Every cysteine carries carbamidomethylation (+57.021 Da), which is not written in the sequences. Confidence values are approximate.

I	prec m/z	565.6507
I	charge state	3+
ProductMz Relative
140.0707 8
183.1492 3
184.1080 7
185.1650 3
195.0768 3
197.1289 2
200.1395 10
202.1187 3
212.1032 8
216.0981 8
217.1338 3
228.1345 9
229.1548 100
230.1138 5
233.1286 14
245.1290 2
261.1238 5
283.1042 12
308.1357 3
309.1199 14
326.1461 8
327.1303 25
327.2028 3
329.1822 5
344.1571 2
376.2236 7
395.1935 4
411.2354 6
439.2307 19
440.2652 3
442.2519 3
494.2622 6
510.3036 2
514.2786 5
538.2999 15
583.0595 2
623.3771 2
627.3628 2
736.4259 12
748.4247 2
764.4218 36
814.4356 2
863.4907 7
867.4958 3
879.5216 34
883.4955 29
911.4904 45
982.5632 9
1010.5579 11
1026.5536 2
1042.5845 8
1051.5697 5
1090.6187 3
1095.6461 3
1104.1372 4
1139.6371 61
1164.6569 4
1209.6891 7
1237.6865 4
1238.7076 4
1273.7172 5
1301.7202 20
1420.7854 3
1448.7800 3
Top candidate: QTNLVPYPRIHFPL (99%)
Mods: none
Formula: C81H123N21O19
Monoisotopic mass: 1693.9304 Da
Explained peaks:
y2 229.1548
y3 376.2236
y7 879.5216
y7++ 440.2652
y8 1042.5845
y9 1139.6371
y10 1238.7076
b2 230.1138
b3 344.1571
b2-H2O 212.1032
b3-H2O 326.1461
b3-NH3 327.1303
b4-H2O 439.2307
b5-H2O 538.2999
b9-H2O 1051.5697
b10-H2O 1164.6569
b11-H2O 1301.7202
b12-H2O 1448.7800
a2 202.1187
VP internal 197.1289
NL-CO internal 200.1395
TN internal 216.0981
FP-CO internal 217.1338
NL internal 228.1345
PY-CO internal 233.1286
FP internal 245.1290
PY internal 261.1238
NLV internal 327.2028
TNL internal 329.1822
PYPR internal 514.2786
PYPRI internal 627.3628
PRIHFP internal 748.4247
PYPRIH internal 764.4218

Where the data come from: Taxonomy: Caenorhabditis elegans. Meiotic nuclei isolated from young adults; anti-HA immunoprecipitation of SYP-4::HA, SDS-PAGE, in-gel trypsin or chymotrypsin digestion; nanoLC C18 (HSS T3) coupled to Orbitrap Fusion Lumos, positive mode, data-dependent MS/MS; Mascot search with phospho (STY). Recorded for this sample: strain: syp-4::ha(ie29); gfp::cosa-1(meIs8); genotype: HA-tagged SYP-4, GFP-tagged COSA-1; material: meiotic nuclei from germline; time: young adult (48 hours after L1); medium: peptone-enriched nematode growth medium with E. coli OP50; treatment: bait: anti-HA antibody (SYP-4::HA); extract: anti-HA immunoprecipitation, in-gel digestion. The peptides come from proteins digested with chymotrypsin.